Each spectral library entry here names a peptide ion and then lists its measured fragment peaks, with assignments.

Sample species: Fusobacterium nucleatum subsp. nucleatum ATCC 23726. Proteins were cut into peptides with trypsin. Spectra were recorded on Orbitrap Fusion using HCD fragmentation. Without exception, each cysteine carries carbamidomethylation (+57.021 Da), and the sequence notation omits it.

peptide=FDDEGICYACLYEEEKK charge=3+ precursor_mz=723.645
173.461 = 151 | 191.118 = 167 | 217.096 = 595 | 231.062 = 208 int DD | 235.108 = 794 a(2)
240.135 = 236 | 245.077 = 314 int DE | 246.128 = 147 int IC-CO | 263.103 = 552 b(2) | 274.122 = 191 int IC
275.209 = 373 y(2) | 293.113 = 126 int YE | 296.107 = 467 int CY-CO | 302.099 = 683 int DEG | 324.102 = 280 int CY
331.147 = 230 int GIC | 360.111 = 159 | 369.179 = 130 int EEK-H2O | 378.130 = 479 b(3) | 386.240 = 161 y(3)-H2O
387.190 = 173 int EEK | 395.140 = 382 int CYA | 399.115 = 141 | 404.251 = 199 y(3) | 415.183 = 149 int DEGI
417.127 = 427 int DDEG | 422.156 = 142 int YEE | 533.295 = 351 y(4) | 564.197 = 140 b(5) | 662.335 = 473 y(5)
677.277 = 163 b(6) | 746.828 = 263 y(11)++ | 747.327 = 269 y(11)++ isotope | 825.400 = 927 y(6) | 938.486 = 545 y(7)
1098.514 = 832 y(8) | 1169.553 = 999 y(9) | 1332.615 = 644 y(10) | 1334.603 = 195 | 1492.649 = 650 y(11)
How sure: 99%